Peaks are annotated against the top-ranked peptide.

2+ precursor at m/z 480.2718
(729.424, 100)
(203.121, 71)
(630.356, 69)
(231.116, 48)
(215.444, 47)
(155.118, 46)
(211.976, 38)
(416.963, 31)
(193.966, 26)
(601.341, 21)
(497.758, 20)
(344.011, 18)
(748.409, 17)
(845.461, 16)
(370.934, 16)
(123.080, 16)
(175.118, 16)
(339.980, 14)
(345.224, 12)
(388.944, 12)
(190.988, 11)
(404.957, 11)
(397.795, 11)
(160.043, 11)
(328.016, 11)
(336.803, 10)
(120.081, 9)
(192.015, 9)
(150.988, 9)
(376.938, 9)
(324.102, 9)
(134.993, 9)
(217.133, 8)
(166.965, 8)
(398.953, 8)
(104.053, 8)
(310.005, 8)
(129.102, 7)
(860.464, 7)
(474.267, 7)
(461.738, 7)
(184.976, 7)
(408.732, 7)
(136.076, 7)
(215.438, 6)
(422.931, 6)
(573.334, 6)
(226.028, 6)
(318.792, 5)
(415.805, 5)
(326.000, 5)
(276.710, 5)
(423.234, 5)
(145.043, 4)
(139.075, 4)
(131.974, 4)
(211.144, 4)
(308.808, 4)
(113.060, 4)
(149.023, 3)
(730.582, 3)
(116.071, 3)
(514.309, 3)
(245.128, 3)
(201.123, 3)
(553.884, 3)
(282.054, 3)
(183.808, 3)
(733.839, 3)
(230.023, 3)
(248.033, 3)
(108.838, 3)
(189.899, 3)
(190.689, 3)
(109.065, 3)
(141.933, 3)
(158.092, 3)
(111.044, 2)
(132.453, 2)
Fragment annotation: [(175.118, "y1 +R"), (345.224, "y3 +GI"), (474.267, "y4 +E"), (573.334, "y5 +V"), (630.356, "y6 +G"), (729.424, "y7 +V"), (860.464, "y8 +M"), (231.116, "b2 +VM"), (158.092, "y1-NH3"), (203.121, "a2"), (104.053, "M immonium")]
Best candidate: VMVGVEGIR (99%)
Modifications: none
Calculated monoisotopic mass: 958.5270 Da
Matched intensity: 35%
From protein: Bifunctional arginine dihydrolase/ornithine cyclodeaminase ArgZ (argZ, P74535)
Precursor neutral mass: 958.529 Da

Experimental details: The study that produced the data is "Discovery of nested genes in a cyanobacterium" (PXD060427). The sample was taken from Synechocystis sp. PCC 6803. Experimental condition: strain: PCC 6803 wild type; material: cells; genotype: wild type carrying rhamnose-inducible FLAG-tagged protein plasmid; medium: CD medium, high-density cultivation; time: 24 h after rhamnose induction; extract: anti-FLAG co-immunoprecipitation eluate. Proteolysis: trypsin. Instrument | Q Exactive HF. The peak lists were processed by MaxQuant, which moves fragments of known charge to their 1+ m/z.